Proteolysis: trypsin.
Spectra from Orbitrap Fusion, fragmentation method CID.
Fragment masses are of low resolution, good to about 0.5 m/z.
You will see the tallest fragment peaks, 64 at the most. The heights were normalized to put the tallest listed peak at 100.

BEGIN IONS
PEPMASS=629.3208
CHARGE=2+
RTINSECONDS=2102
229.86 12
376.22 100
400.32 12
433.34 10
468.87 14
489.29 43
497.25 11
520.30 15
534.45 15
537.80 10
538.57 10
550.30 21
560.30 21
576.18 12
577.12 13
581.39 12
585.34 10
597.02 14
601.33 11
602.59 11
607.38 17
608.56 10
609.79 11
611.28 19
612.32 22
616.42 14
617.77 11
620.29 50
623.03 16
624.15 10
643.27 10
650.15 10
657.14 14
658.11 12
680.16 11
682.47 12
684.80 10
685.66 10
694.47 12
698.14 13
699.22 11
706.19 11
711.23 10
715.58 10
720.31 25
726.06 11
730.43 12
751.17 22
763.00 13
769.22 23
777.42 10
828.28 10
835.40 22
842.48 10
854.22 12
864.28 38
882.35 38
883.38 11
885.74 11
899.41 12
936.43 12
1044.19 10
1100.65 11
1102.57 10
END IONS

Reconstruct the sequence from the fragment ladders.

The neutral mass is 1256.627 Da for the 2+ precursor at m/z 629.3208.

y series, C-terminal end first, starting from the mass of water plus a proton (19.018):
y1 376.22: +357.20 = K(+229.16)
y2 489.29: +113.07 = L/I
y3 560.30: +71.01 = A
y4 720.31: +160.01 = C(+57.02)
y5 835.40: +115.09 = D
y6 936.43: +101.03 = T
Delta (MH+ - last y): 321.20 = a stretch of undetermined residues

b series, reading in from the N-terminus, initial value a proton (1.007):
b(n) 698.14: +697.13 = a stretch of undetermined residues
b(n) 769.22: +71.08 = A
b(n) 882.35: +113.13 = L/I
Last b ion to MH+ minus water: 357.27 = K(+229.16)

The steps fix [321.20 Da]TDC[+57.0215]ALK[+229.1629], where a mass stands for residues that they leave open. L is written for L/I.

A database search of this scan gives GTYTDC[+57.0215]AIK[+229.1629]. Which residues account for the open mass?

321.20 = GTY (calculated 321.132)
The peptide's calculated mass is 1256.627 Da.

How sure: 99%
Peak identities: 376.22 -> y1 | 468.87 -> y6(2+) | 489.29 -> y2 | 550.30 -> y7(2+) | 560.30 -> y3 | 620.29 -> precursor-H2O(2+) | 680.16 -> b6-H2O | 698.14 -> b6 | 720.31 -> y4 | 751.17 -> b7-H2O | 769.22 -> b7 | 835.40 -> y5 | 864.28 -> b8-H2O | 882.35 -> b8 | 883.38 -> b8 M+1 | 936.43 -> y6